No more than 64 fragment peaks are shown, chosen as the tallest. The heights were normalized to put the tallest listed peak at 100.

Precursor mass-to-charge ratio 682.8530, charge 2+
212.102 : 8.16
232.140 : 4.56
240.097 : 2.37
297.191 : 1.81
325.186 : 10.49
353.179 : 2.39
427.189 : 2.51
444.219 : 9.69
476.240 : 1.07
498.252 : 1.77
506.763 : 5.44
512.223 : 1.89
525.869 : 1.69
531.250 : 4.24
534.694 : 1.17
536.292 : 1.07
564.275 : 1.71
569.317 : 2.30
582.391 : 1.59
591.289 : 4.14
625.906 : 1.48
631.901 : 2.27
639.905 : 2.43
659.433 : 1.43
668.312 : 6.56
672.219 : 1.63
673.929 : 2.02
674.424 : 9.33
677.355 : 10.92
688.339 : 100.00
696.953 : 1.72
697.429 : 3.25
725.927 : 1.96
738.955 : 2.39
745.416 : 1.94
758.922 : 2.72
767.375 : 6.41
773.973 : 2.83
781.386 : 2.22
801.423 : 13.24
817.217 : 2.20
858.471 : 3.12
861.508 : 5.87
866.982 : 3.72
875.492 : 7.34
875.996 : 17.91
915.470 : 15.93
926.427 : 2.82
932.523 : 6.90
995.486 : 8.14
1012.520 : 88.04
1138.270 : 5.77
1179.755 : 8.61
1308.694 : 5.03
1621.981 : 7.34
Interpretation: [Gln->pyro-Glu]-QQIPNLPFPDGR (very high, 99%)
Mods: cyclisation to pyroglutamate on the N-terminus; Formula: C62H93N17O18; Monoisotopic mass: 1363.6884 Da; Precursor mass error: +2.2 ppm; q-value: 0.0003; Observed mass: 1363.691 Da
Peak labels:
232.140 → y2
444.219 → y4
591.289 → y5
688.339 → y6
801.423 → y7
915.470 → y8
1012.520 → y9
506.763 → y9++
240.097 → b2
353.179 → b3
564.275 → b5
677.355 → b6
427.189 → y4-NH3
995.486 → y9-NH3
498.252 → y9-NH3++
212.102 → a2
325.186 → a3

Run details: Origin (species): Physcomitrium patens. Proteolysis was carried out with trypsin. Acquisition instrument: LTQ Orbitrap Velos.